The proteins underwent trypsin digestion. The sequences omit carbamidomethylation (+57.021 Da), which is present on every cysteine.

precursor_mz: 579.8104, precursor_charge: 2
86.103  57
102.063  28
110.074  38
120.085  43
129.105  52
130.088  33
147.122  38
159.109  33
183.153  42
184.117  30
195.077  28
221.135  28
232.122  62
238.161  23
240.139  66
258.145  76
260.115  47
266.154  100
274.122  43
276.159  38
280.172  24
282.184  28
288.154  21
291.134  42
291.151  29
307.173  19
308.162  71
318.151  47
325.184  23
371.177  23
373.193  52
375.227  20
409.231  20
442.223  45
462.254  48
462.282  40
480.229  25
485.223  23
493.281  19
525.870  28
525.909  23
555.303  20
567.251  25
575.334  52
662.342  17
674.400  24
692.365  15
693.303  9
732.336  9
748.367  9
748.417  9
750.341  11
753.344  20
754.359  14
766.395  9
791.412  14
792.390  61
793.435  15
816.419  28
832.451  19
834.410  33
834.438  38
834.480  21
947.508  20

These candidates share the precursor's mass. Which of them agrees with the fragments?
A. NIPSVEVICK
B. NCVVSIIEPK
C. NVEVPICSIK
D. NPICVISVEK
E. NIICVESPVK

D; NPICVISVEK.

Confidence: confident, 99%
Identified fragments: 258.145 y2-H2O | 308.162 b3-NH3 | 575.334 y5 | 373.193 int. ICV | 462.254 y4 | 276.159 y2 | 834.438 y7 | 130.088 y1-NH3 | 195.077 b2-NH3 | 816.419 y7-H2O | 567.251 b5-NH3 | 674.400 y6 | 325.184 b3 | 371.177 int. PIC | 485.223 b4 | 375.227 y3 | 947.508 y8 | 307.173 b3-H2O | 766.395 b7-H2O